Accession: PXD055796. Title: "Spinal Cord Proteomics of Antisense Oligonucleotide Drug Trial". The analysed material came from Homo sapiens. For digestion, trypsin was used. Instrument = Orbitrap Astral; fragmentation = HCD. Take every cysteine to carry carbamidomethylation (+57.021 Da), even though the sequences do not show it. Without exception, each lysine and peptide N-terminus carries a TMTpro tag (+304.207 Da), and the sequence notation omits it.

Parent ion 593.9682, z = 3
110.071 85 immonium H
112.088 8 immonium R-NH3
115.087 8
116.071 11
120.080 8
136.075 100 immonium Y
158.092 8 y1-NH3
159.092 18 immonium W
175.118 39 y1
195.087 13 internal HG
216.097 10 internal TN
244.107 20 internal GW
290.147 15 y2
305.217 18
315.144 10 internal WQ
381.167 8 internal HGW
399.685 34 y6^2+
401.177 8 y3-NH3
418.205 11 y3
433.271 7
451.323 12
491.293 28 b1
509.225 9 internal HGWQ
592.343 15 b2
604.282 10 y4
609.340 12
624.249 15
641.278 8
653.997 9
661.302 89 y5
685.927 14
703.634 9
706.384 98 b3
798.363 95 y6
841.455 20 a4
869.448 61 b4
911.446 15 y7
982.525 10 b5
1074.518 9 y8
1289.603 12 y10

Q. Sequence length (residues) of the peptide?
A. 11 amino acid residues.

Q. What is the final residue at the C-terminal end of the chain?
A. R = arginine.

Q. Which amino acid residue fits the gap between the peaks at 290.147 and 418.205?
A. Here the gap is 128.058, a match for glutamine (Q) with its residue mass of 128.059.

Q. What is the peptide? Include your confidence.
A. WTNYIHGWQDR
Assignment confidence: high, 99%

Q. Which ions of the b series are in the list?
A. b1, b2, b3, b4 and b5.

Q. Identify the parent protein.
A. Ceramide transfer protein (CERT1, Q9Y5P4), residues 33 to 43.